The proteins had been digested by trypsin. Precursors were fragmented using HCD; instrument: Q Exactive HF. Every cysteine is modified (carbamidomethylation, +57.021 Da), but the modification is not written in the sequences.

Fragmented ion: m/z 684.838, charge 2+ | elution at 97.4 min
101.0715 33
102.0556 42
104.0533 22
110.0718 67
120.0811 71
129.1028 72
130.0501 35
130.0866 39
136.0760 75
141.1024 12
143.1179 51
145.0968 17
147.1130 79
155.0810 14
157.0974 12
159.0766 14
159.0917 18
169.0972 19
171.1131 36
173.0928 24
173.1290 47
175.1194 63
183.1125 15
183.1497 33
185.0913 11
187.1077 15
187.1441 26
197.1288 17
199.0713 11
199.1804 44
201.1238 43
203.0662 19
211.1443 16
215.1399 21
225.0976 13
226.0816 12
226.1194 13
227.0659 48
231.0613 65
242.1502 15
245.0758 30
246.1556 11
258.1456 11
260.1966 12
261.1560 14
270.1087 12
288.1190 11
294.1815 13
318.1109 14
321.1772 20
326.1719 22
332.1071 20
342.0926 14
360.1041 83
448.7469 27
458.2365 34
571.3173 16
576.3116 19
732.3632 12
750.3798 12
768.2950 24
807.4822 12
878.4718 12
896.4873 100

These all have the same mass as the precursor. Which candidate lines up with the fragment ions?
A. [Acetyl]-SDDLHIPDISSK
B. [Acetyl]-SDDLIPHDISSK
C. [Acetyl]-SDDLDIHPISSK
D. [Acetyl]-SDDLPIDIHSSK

Option: D; peptide: [Acetyl]-SDDLPIDIHSSK. Ion matches (b and y): 7 for A, 7 for B, 7 for C and 9 for D.

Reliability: confident
Ions assigned: a1 at 102.0556, imm. H at 110.0718, y1-H2O at 129.1028, b1 at 130.0501, y1-NH3 at 130.0866, y1 at 147.1130, b2-H2O at 227.0659, b2 at 245.0758, y3 at 321.1772, internal DLP at 326.1719, a3 at 332.1071, b3-H2O at 342.0926, b3 at 360.1041, y8++ at 448.7469, y4 at 458.2365, y5 at 571.3173, internal PIDIH at 576.3116, y8-H2O at 878.4718, y8 at 896.4873